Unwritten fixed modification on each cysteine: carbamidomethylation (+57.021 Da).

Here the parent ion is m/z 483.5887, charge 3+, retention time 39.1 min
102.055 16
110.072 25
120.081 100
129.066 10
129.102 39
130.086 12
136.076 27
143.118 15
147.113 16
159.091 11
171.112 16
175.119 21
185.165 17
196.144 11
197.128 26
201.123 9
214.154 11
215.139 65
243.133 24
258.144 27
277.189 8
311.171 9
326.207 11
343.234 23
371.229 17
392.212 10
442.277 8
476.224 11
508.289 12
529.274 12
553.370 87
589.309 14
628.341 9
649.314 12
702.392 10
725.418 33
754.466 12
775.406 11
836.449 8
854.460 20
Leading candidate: QISPTFFVHSTGK
Assignment confidence: 90%
Formula: C67H101N17O19; Calculated monoisotopic mass: 1447.7460 Da; Explained intensity: 30%; Species: Phaeodactylum tricornutum; Neutral mass: 1447.744 Da
Peaks accounted for: 110.072 immonium H, 120.081 immonium F, 129.102 y1-18, 130.086 y1-17, 147.113 y1, 214.154 a2, 311.171 b3-18, 392.212 y4, 529.274 y5, 628.341 y6, 775.406 y7

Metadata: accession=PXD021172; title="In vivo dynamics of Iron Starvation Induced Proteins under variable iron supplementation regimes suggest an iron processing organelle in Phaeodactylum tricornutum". This one is from Phaeodactylum tricornutum. The sample: material: cells. The peptides result from digestion with trypsin. Note that the instrument was Q Exactive Plus.